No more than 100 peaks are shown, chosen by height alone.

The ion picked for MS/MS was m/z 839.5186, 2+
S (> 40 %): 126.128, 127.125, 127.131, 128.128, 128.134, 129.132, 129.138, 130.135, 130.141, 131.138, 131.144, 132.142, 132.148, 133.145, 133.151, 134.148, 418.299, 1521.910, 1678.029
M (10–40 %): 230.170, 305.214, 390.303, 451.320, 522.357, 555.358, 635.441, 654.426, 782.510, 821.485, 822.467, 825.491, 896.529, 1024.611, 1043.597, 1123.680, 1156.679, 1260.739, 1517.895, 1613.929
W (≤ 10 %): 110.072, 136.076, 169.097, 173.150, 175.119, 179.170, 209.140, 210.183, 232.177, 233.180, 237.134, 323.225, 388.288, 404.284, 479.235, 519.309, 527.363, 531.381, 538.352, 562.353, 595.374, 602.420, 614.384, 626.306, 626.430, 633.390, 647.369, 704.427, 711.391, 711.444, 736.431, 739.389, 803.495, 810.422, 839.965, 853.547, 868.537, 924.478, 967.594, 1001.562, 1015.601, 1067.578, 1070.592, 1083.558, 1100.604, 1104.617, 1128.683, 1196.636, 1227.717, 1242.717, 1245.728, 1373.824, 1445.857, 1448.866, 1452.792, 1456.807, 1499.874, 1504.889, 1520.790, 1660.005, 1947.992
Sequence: [TMTpro]-IHVGNAFIAK[TMTpro] 99%
Formula: C66[13C]14H130N16[15N]4O18 | Theoretical neutral mass: 1677.0223 Da | Error: +0.2 ppm | Explained intensity: 80% | Bond coverage: 9 of 9 | Protein: Dual specificity protein phosphatase (DUSP3, A0A9F2QC40) | Protein positions: 36-45 | Order not shown by the fragments: none
Interpreted peaks:
451.320  y1
522.357  y2
635.441  y3
782.510  y4
853.547  y5
967.594  y6
1024.611  y7
1123.680  y8
1260.739  y9
418.299  b1
555.358  b2
654.426  b3
711.444  b4
825.491  b5
896.529  b6
1043.597  b7
1156.679  b8
1227.717  b9
390.303  a1
527.363  a2
626.430  a3
868.537  a6
1015.601  a7
1128.683  a8
1678.029  p
209.140  internal HV-CO
237.134  internal HV
110.072  imm H
305.214  tag ion
126.128  tag reporter
127.125  tag reporter
127.131  tag reporter
128.128  tag reporter
128.134  tag reporter
129.132  tag reporter
129.138  tag reporter
130.135  tag reporter
130.141  tag reporter
131.138  tag reporter
131.144  tag reporter
132.142  tag reporter
132.148  tag reporter
133.145  tag reporter
133.151  tag reporter
134.148  tag reporter

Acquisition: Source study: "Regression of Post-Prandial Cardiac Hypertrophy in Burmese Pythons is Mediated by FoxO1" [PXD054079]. Sample: Python bivittatus. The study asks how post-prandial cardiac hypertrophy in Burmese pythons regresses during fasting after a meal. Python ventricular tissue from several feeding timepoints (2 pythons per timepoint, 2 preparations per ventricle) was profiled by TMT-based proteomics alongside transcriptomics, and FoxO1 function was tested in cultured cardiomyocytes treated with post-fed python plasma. Sample details: material: heart ventricle tissue; mixed: pooled feeding timepoints (TMT multiplex). Protease used: trypsin. Acquisition was done on Q Exactive HF-X. Fragments with a clear isotope pattern were recalculated as singly charged ions.